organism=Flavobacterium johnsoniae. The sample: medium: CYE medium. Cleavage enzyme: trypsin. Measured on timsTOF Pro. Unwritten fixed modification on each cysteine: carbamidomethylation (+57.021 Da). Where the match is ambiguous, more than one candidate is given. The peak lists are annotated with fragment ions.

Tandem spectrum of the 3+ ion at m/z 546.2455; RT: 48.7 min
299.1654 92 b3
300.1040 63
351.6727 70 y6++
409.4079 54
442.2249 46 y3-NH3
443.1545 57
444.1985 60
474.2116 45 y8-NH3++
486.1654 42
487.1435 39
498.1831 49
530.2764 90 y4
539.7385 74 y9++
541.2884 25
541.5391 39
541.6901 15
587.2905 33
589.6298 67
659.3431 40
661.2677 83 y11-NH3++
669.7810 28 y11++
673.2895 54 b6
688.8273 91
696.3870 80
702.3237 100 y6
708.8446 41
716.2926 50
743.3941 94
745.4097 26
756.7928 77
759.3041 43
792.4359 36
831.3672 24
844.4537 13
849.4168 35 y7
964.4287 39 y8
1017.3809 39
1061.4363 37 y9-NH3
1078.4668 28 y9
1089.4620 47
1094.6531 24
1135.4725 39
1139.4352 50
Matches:
#1 IGQMENN[+0.9840]FGDAHFR (prob. 60%)
#2 IGQMEN[+0.9840]NFGDAHFR (prob. 5%)